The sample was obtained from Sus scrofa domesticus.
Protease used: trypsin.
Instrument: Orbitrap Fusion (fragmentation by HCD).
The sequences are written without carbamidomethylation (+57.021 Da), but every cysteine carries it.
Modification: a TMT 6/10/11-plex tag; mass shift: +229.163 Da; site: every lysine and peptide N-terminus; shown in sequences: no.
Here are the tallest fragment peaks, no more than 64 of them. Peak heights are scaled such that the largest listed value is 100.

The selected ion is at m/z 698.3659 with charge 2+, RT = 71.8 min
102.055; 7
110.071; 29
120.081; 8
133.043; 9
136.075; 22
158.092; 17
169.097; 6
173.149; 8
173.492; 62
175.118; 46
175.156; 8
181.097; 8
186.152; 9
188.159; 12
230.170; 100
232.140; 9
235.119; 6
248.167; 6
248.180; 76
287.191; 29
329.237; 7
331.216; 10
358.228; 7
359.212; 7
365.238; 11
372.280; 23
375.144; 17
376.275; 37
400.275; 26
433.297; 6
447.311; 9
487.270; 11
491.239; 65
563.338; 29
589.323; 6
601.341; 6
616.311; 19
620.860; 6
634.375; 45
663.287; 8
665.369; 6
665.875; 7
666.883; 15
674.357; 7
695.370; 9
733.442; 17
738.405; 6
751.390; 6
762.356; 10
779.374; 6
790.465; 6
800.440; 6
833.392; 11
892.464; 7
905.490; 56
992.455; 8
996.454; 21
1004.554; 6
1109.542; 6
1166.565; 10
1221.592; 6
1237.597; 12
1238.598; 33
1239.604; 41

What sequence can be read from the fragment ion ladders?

Neutral precursor mass: 1394.717 Da, from m/z 698.3659 at charge 2+.

The y ladder begins at 19.018 (water plus a proton) and is read from the C-terminus:
y1 175.118: +156.100 = R
y2 232.140: +57.022 = G
y4 491.239: +259.099 = a gap that may be C(+57.02) + V, or M + Q (this step gives no order)
y6 663.287: +172.048 = a gap that may be D + G (this step gives no order)
y7 762.356: +99.069 = V
y8 833.392: +71.036 = A
y9 996.454: +163.062 = Y
y10 1109.542: +113.088 = L/I
What is left from the last y ion to MH+: 286.18 = G with the terminal +229.16

For the b series, read from the N-terminus and start from a proton (1.007):
b1 287.191: +286.184 = G with the terminal +229.16
b2 400.275: +113.084 = L/I
b3 563.338: +163.063 = Y
b4 634.375: +71.037 = A
b5 733.442: +99.067 = V
b6 790.465: +57.023 = G
b7 905.490: +115.025 = D
b8 1004.554: +99.064 = V
MH+ less water exceeds the last b ion by 373.16, corresponding to a gap that this step does not resolve

Given the precursor mass, the b ion at 1004.554 and the y ion at 232.140 break bonds that are 160.04 apart: C(+57.02)

Record: peptide GIYAVGDVCGR, matched; mass 1394.718 Da, calculated. Note that the steps do not separate L from I.

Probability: 99%
Peak identities: 133.043 [Imm-C(cam)], 136.075 [Imm-Y], 158.092 [y_1-NH3], 175.118 [y_1], 230.170 [intact tag], 232.140 [y_2], 287.191 [b_1], 372.280 [a_2], 375.144 [y_3-NH3], 400.275 [b_2], 491.239 [y_4], 563.338 [b_3], 634.375 [b_4], 663.287 [y_6], 733.442 [b_5], 762.356 [y_7], 790.465 [b_6], 833.392 [y_8], 905.490 [b_7], 996.454 [y_9], 1004.554 [b_8], 1109.542 [y_10]